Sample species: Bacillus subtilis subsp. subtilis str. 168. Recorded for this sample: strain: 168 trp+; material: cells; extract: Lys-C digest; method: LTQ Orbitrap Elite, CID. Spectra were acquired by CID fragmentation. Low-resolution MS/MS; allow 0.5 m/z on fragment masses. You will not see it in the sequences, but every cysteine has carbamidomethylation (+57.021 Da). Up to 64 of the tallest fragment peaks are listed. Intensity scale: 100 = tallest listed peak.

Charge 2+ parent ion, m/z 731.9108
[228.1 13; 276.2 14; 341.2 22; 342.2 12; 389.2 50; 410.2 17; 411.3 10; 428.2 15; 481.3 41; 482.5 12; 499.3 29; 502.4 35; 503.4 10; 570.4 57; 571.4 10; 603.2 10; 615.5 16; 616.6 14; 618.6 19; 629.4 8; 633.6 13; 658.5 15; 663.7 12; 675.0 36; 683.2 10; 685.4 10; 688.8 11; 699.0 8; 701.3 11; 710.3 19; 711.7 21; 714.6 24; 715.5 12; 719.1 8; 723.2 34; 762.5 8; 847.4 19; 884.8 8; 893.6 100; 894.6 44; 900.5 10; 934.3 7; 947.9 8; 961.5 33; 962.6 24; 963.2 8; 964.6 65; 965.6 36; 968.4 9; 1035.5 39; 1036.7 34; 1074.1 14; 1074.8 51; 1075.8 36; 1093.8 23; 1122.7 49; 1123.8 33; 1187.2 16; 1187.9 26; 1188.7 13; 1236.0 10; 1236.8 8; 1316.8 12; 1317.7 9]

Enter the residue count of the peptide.
The peptide is 13 residues long.

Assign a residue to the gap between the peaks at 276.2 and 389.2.
That is a gap of 113.0, so it matches leucine or isoleucine (L/I) (residue mass 113.1).

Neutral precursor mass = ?
Taking the proton mass 1.00728 off the m/z and then multiplying by 2 gives 1461.807 Da.

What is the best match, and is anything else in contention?
- [Carbamyl]-AILSAAYDLLLEK, very likely, 85%
- other, long shot, 15%

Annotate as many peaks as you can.
228.1 -> b2 | 276.2 -> y2 | 341.2 -> b3 | 389.2 -> y3 | 410.2 -> b4-H2O | 428.2 -> b4 | 481.3 -> b5-H2O | 482.5 -> b5-H2O M+1 | 499.3 -> b5 | 502.4 -> y4 | 503.4 -> y4 M+1 | 570.4 -> b6 | 571.4 -> b6 M+1 | 615.5 -> y5 | 618.6 -> y11^2+ | 675.0 -> y12^2+ | 723.2 -> precursor-H2O^2+ | 893.6 -> y7 | 894.6 -> y7 M+1 | 961.5 -> b9 | 962.6 -> b9 M+1 | 964.6 -> y8 | 965.6 -> y8 M+1 | 1035.5 -> y9 | 1074.8 -> b10 | 1075.8 -> b10 M+1 | 1122.7 -> y10 | 1123.8 -> y10 M+1 | 1236.0 -> y11 | 1236.8 -> y11 M+1 | 1316.8 -> b12 | 1317.7 -> b12 M+1

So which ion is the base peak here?
Assignment for m/z 893.6: y7, i.e. the last 7 residues (YDLLLEK), charge 1+.

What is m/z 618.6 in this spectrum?
The ion y11^2+ accounts for m/z 618.6: the last 11 residues (LSAAYDLLLEK), charge 2+.

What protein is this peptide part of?
Uncharacterized HTH-type transcriptional regulator YdeS (ydeS, P96676), residues 16 to 28.

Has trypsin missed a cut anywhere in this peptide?
No site was missed.